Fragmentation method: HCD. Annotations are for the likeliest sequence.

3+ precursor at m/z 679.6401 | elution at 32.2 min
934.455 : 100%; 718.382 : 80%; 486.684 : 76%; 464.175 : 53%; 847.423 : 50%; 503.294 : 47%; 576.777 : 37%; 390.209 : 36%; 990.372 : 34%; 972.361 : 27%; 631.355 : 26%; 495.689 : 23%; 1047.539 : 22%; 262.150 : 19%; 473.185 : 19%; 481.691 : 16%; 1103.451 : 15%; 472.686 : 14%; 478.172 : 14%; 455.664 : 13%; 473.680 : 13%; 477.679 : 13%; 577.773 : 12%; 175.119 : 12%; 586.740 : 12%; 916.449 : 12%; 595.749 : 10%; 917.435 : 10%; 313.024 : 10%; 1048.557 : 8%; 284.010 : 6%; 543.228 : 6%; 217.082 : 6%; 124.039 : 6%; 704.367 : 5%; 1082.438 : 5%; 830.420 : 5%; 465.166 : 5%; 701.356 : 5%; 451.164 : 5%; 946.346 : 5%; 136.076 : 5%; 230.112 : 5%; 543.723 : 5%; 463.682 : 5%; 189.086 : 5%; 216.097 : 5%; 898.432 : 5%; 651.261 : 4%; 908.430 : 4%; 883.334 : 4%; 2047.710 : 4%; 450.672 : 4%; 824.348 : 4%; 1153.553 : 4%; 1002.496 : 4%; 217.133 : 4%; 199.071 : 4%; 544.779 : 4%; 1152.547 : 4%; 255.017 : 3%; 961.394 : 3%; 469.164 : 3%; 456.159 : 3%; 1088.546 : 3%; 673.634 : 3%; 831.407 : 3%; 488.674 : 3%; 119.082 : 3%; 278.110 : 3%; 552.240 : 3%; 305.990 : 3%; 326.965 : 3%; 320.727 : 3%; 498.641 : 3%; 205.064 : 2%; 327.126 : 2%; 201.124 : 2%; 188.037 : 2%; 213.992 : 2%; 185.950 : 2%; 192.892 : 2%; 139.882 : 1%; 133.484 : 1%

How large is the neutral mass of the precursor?
2035.898 Da, where the mass equals 3 times (m/z − 1.00728).

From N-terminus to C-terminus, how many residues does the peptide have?
A total of 17 residues.

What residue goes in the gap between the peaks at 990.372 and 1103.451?
The residue matching the gap of 113.079 is leucine or isoleucine (L/I), residue mass 113.084.

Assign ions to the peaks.
y8: 934.46
y6: 718.38
b8-H2O++: 486.68
y7: 847.42
y4: 503.29
y3: 390.21
b8: 990.37
b8-H2O: 972.36
y5: 631.36
b8++: 495.69
y9: 1047.54
y2: 262.15
b9: 1103.45
y1: 175.12
b10-H2O++: 586.74
y8-H2O: 916.45
b10++: 595.75
y8-NH3: 917.44
b9-H2O++: 543.23
int SE: 217.08
y6-NH3: 701.36
Y immonium: 136.08
b9-NH3++: 543.72
int SE-CO: 189.09
int NT: 216.10
b11-H2O++: 651.26
b14++: 824.35
int SE-H2O: 199.07
parent-H2O+++: 673.63
int LS: 201.12

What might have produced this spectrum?
1. (+42.01)-QHSC(+57.02)GNTYLSESQIQSR [0.99]

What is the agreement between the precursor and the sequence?
The mass error is -1.6 ppm, as the calculated m/z is 679.6412.

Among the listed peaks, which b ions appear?
b8, b9, b10 and b14.

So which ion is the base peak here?
The peak at m/z 934.455 belongs to y8, i.e. the last 8 residues (SESQIQSR), charge 1+.

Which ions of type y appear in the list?
y1, y2, y3, y4, y5, y6, y7, y8 and y9.